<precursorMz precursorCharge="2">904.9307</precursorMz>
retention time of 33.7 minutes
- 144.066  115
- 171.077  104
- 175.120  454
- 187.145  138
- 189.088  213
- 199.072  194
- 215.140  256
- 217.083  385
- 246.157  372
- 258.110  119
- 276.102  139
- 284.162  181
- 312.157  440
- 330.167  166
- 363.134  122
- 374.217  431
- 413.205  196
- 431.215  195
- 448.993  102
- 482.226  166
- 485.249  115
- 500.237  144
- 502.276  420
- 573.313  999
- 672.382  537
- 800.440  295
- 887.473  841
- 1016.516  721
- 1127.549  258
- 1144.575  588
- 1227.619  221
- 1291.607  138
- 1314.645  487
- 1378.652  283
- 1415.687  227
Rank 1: DTLTSM(+15.99)QESQVAQQAR
Assignment confidence: 99%
Modified residues: oxidation on M6; Elemental formula: C71H121N23O30S; Monoisotopic mass: 1807.8370 Da; Mass error: +5.4 ppm; Bond coverage: 14 of 15; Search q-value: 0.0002; From protein: Apolipoprotein C-III (APOC3, P0DN28); Protein positions: 43-58; Protein's organism: Equus caballus; Residues whose order the peaks leave open: D1-T2
Fragment assignments:
- 144.066  115 = n/a
- 171.077  104 = n/a
- 175.120  454 = y1
- 187.145  138 = TL-CO internal
- 189.088  213 = a2
- 199.072  194 = b2-H2O
- 215.140  256 = TL internal
- 217.083  385 = b2
- 246.157  372 = y2
- 258.110  119 = QE internal
- 276.102  139 = M(+15.99)Q internal
- 284.162  181 = n/a
- 312.157  440 = b3-H2O
- 330.167  166 = b3
- 363.134  122 = SM(+15.99)Q internal
- 374.217  431 = y3
- 413.205  196 = b4-H2O
- 431.215  195 = b4
- 448.993  102 = n/a
- 482.226  166 = n/a
- 485.249  115 = y4-NH3
- 500.237  144 = b5-H2O
- 502.276  420 = y4
- 573.313  999 = y5
- 672.382  537 = y6
- 800.440  295 = y7
- 887.473  841 = y8
- 1016.516  721 = y9
- 1127.549  258 = y10-NH3
- 1144.575  588 = y10
- 1227.619  221 = y11-CH4SO
- 1291.607  138 = y11
- 1314.645  487 = y12-CH4SO
- 1378.652  283 = y12
- 1415.687  227 = y13-CH4SO

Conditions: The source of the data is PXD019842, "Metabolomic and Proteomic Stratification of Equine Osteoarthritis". Derived from Equus caballus. Sample conditions: material: synovial fluid; extract: ProteoMiner depleted. Protease: trypsin. Recorded on Q Exactive.